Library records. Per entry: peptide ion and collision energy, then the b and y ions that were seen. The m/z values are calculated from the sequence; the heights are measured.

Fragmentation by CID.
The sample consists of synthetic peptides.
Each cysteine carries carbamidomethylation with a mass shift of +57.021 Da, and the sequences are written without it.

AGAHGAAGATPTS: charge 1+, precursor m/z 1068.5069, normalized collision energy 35
394.183 ... 10 = b5
405.198 ... 10 = y4
465.220 ... 130 = b6
536.258 ... 180 = b7
593.279 ... 90 = b8
604.294 ... 30 = y7
664.316 ... 360 = b9
675.331 ... 10 = y8
732.352 ... 60 = y9
765.364 ... 1000 = b10
869.411 ... 150 = y10
940.448 ... 50 = y11
963.464 ... 120 = b12
997.470 ... 10 = y12

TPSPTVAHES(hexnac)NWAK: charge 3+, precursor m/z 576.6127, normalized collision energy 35
199.108 ... 190 = b2
286.140 ... 40 = b3
396.206 ... 40 = b8++
460.727 ... 30 = b9++
484.240 ... 20 = b5
518.272 ... 20 = y4
537.746 ... 50 = y7++
622.799 ... 10 = y9++
654.346 ... 20 = b7
673.323 ... 80 = y10++
721.849 ... 590 = y11++
765.365 ... 1000 = y12++
791.405 ... 20 = b8
808.384 ... 20 = y5
813.892 ... 130 = y13++
920.447 ... 10 = b9
937.426 ... 40 = y6

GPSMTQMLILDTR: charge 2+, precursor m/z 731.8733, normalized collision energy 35
242.114 ... 43 = b3
276.167 ... 536 = y2
373.154 ... 130 = b4
391.194 ... 391 = y3
431.247 ... 43 = y7++
474.202 ... 87 = b5
495.276 ... 159 = y8++
504.278 ... 1000 = y4
545.800 ... 87 = y9++
602.260 ... 246 = b6
611.320 ... 58 = y10++
617.362 ... 841 = y5
654.836 ... 101 = y11++
703.363 ... 565 = y12++
846.385 ... 319 = b8
861.486 ... 507 = y7
959.469 ... 493 = b9
989.545 ... 435 = y8
1072.553 ... 391 = b10
1090.593 ... 623 = y9
1187.580 ... 333 = b11
1221.633 ... 145 = y10
1288.628 ... 116 = b12
1308.665 ... 130 = y11

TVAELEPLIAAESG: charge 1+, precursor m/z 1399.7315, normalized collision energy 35
514.287 ... 20 = b5
643.330 ... 60 = b6
660.356 ... 20 = y7
740.383 ... 10 = b7
757.409 ... 510 = y8
853.467 ... 210 = b8
886.452 ... 110 = y9
966.551 ... 860 = b9
999.536 ... 20 = y10
1037.588 ... 620 = b10
1108.625 ... 540 = b11
1128.578 ... 60 = y11
1199.615 ... 130 = y12
1237.667 ... 1000 = b12
1324.699 ... 920 = b13

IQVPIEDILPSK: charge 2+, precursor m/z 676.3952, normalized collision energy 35
242.150 ... 230 = b2
331.198 ... 120 = y3
341.218 ... 250 = b3
444.282 ... 30 = y4
506.290 ... 30 = y9++
551.355 ... 20 = b5
555.824 ... 130 = y10++
557.366 ... 20 = y5
619.853 ... 40 = y11++
795.425 ... 10 = b7
801.435 ... 20 = y7
908.509 ... 30 = b8
914.519 ... 20 = y8
1011.572 ... 1000 = y9
1021.593 ... 170 = b9
1110.641 ... 310 = y10
1205.678 ... 20 = b11

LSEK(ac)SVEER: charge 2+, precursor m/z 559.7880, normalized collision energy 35
175.119 ... 50 = y1
201.123 ... 50 = b2
304.162 ... 270 = y2
330.166 ... 30 = b3
395.209 ... 50 = y6++
433.204 ... 470 = y3
459.730 ... 420 = y7++
472.732 ... 10 = b8++
500.271 ... 260 = b4
503.246 ... 380 = y8++
532.273 ... 260 = y4
587.304 ... 40 = b5
619.305 ... 1000 = y5
686.372 ... 60 = b6
789.410 ... 430 = y6
815.415 ... 80 = b7
918.453 ... 290 = y7
944.457 ... 40 = b8
1005.485 ... 130 = y8

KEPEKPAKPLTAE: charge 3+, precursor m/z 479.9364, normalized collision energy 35
148.060 ... 130 = y1
219.098 ... 110 = y2
258.145 ... 60 = b2
320.145 ... 20 = y3
355.198 ... 150 = b3
390.716 ... 20 = b7++
413.737 ... 580 = y8++
454.764 ... 30 = b8++
484.240 ... 70 = b4
530.282 ... 70 = y5
559.832 ... 50 = b10++
590.832 ... 1000 = y11++
610.356 ... 260 = b11++
612.335 ... 260 = b5
645.874 ... 910 = b12++
655.354 ... 370 = y12++
658.377 ... 30 = y6
729.414 ... 50 = y7
826.467 ... 210 = y8

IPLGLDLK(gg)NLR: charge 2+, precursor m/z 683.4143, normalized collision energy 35
211.144 ... 30 = b2
288.203 ... 20 = y2
324.228 ... 20 = b3
381.250 ... 70 = b4
402.246 ... 60 = y3
494.334 ... 30 = b5
521.804 ... 40 = y8++
578.346 ... 100 = y9++
609.361 ... 90 = b6
626.872 ... 1000 = y10++
644.384 ... 100 = y4
722.445 ... 10 = b7
757.468 ... 130 = y5
872.495 ... 190 = y6
964.583 ... 30 = b8
985.579 ... 50 = y7
1042.600 ... 230 = y8
1078.625 ... 20 = b9
1155.684 ... 120 = y9
1191.710 ... 20 = b10
1252.737 ... 10 = y10

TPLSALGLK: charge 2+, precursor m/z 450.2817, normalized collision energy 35
147.113 ... 20 = y1
199.108 ... 130 = b2
294.689 ... 20 = y6++
312.192 ... 110 = b3
317.218 ... 50 = y3
351.231 ... 110 = y7++
399.224 ... 30 = b4
399.758 ... 1000 = y8++
430.302 ... 40 = y4
501.340 ... 120 = y5
583.345 ... 20 = b6
588.372 ... 410 = y6
701.456 ... 530 = y7
753.451 ... 20 = b8
798.508 ... 60 = y8

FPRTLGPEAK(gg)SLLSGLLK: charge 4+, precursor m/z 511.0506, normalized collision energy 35
147.113 ... 10 = y1
187.144 ... 20 = y3++
201.118 ... 50 = b3++
215.655 ... 20 = y4++
245.128 ... 20 = b2
259.171 ... 70 = y5++
260.197 ... 80 = y2
308.184 ... 50 = b5++
315.713 ... 170 = y6++
336.695 ... 100 = b6++
372.255 ... 80 = y7++
373.281 ... 80 = y3
381.908 ... 20 = y10+++
385.221 ... 140 = b7++
401.230 ... 40 = b3
404.556 ... 220 = b10+++
415.771 ... 30 = y8++
424.922 ... 20 = y11+++
430.302 ... 360 = y4
433.567 ... 190 = b11+++
449.743 ... 250 = b8++
457.273 ... 280 = y12+++
471.261 ... 860 = b12+++
476.280 ... 140 = y13+++
485.261 ... 250 = b9++
502.277 ... 330 = b4
517.334 ... 890 = y5
536.840 ... 90 = y9++
537.967 ... 210 = b14+++
547.658 ... 10 = y15+++
556.974 ... 30 = b15+++
572.358 ... 130 = y10++
599.691 ... 230 = y16+++
606.330 ... 210 = b10++
615.361 ... 230 = b5
630.419 ... 1000 = y6
632.042 ... 870 = y17+++
636.880 ... 90 = y11++
649.846 ... 250 = b11++
672.383 ... 370 = b6
685.406 ... 150 = y12++
706.388 ... 410 = b12++
713.917 ... 130 = y13++
743.503 ... 110 = y7
762.930 ... 150 = b13++
806.446 ... 20 = b14++
830.535 ... 110 = y8
834.957 ... 60 = b15++
891.499 ... 90 = b16++
898.478 ... 30 = b8
899.033 ... 10 = y16++
969.515 ... 20 = b9

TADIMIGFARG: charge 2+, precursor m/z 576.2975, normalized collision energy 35
173.092 ... 80 = b2
232.140 ... 30 = y2
288.119 ... 90 = b3
303.178 ... 60 = y3
376.200 ... 30 = y7++
401.203 ... 80 = b4
432.742 ... 40 = y8++
450.246 ... 130 = y4
490.255 ... 120 = y9++
507.267 ... 400 = y5
525.774 ... 110 = y10++
532.244 ... 210 = b5
538.781 ... 1000 = b10++
620.352 ... 210 = y6
645.328 ... 230 = b6
702.349 ... 80 = b7
751.392 ... 280 = y7
849.417 ... 80 = b8
864.476 ... 60 = y8
920.455 ... 30 = b9
979.503 ... 260 = y9

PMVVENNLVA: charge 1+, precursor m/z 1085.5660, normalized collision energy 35
328.169 ... 21 = b3
427.237 ... 52 = b4
556.280 ... 134 = b5
659.336 ... 21 = y6
670.323 ... 113 = b6
758.404 ... 31 = y7
784.366 ... 103 = b7
897.450 ... 608 = b8
996.518 ... 1000 = b9